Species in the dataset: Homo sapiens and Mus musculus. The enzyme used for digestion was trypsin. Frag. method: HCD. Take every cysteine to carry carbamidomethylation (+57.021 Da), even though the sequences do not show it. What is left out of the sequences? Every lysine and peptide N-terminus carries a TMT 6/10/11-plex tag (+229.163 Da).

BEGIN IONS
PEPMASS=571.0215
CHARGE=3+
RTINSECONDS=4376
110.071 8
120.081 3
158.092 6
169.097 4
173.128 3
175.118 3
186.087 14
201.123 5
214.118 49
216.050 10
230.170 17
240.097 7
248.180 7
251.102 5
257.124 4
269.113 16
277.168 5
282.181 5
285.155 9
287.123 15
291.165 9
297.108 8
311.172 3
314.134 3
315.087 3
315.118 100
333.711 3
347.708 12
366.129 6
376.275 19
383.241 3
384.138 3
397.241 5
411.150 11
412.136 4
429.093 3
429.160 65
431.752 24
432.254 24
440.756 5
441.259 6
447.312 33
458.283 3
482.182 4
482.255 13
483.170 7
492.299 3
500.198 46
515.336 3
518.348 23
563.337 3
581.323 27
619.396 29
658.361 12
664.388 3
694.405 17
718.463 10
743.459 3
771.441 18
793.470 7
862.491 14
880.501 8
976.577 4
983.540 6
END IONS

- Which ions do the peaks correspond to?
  [(110.071, "immonium H"), (230.170, "tag ion"), (291.165, "b3++"), (347.708, "b4++"), (376.275, "y1+"), (397.241, "b5++"), (431.752, "b6-H2O++"), (432.254, "b6-H2O++ iso1"), (440.756, "b6++"), (447.312, "y2+"), (482.255, "b2+"), (518.348, "y3+"), (581.323, "b3+"), (619.396, "y4+"), (694.405, "b4+"), (718.463, "y5+"), (793.470, "b5+"), (862.491, "b6-H2O+"), (880.501, "b6+")]

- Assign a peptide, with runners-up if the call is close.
  1. HDVIVSIVTAAK | almost certain, 99%